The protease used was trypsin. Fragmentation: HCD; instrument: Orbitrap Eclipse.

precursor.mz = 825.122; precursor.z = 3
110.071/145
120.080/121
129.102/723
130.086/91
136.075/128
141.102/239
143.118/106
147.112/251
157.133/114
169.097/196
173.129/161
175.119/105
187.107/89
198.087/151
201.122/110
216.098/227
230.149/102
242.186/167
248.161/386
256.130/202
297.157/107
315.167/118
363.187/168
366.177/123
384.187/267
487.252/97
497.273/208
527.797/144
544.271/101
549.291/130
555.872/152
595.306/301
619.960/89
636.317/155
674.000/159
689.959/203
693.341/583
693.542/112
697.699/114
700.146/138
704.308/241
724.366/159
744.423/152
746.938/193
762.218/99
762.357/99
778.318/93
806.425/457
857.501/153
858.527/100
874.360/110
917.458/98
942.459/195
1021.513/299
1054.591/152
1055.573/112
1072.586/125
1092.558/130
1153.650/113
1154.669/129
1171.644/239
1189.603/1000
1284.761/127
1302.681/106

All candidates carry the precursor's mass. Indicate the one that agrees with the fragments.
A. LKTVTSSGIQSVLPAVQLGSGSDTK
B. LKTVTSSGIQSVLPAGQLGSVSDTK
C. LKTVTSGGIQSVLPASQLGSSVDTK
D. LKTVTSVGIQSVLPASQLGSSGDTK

Answer: C
b and y ions matched in the spectrum: 4 for A, 8 for B, 17 for C and 4 for D.

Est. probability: 99%
Annotation: y(12)+ (1189.603), y(1)-H2O+ (129.102), y(7)+ (693.341), y(8)+ (806.425), y(2)+ (248.161), y(12)++ (595.306), y(10)+ (1021.513), int(PASQ) (384.187), y(1)+ (147.112), int(PA-CO) (141.102), int(QS) (216.098), int(PASQL) (497.273), int(PAS) (256.130), int(PA) (169.097), y(3)+ (363.187), b(2)+ (242.186), int(TV-CO) (173.129), y(6)+ (636.317), b(9)+ (857.501), b(11)-H2O+ (1054.591), b(8)+ (744.423), int(QS-H2O) (198.087), b(11)-H2O++ (527.797), y(5)+ (549.291), y(11)+ (1092.558), b(13)+ (1284.761), b(11)+ (1072.586), int(QSV) (315.167), b(12)-H2O+ (1153.650), b(11)-NH3+ (1055.573), int(TV) (201.122), int(QSV-H2O) (297.157), y(13)+ (1302.681), y(2)-H2O+ (230.149), y(9)-NH3+ (917.458), y(1)-NH3+ (130.086), int(SV) (187.107)